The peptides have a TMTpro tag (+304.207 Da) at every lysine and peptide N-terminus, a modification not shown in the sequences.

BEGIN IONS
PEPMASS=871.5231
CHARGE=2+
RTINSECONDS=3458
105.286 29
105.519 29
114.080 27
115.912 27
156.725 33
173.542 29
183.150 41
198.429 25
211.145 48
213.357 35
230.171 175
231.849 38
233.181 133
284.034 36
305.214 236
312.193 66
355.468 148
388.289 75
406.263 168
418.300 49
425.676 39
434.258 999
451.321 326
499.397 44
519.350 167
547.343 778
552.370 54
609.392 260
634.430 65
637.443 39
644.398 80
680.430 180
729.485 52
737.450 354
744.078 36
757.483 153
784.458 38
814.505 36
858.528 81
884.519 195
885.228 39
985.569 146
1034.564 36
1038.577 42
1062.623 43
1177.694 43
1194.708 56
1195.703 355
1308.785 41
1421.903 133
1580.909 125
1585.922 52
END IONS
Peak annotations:
- 451.321: y1 +K
- 552.370: y2 +T
- 609.392: y3 +G
- 680.430: y4 +A
- 737.450: y5 +G
- 884.519: y6 +F
- 985.569: y7 +T
- 1195.703: y9 +PL
- 1308.785: y10 +L
- 434.258: b1 +E
- 547.343: b2 +L
- 644.398: b3 +P
- 757.483: b4 +L
- 858.528: b5 +T
- 1062.623: b7 +FG
- 1177.694: y9-H2O
- 406.263: a1
- 519.350: a2
- 729.485: a4
- 183.150: internal-LP-CO
- 211.145: internal-LP
- 312.193: internal-PLT
- 305.214: tag ion
Leading candidate: ELPLTFGAGTK
Conf.: 50%
Close rivals: EIPLTFGAGTK - 50%

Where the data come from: In terms of species, the sample is from Mus musculus. Conditions of this sample: run type: fraction series; material: white adipose tissue; fraction: basic pH reverse phase fraction 40. Cleaved with trypsin. These are HCD spectra acquired on Q Exactive HF.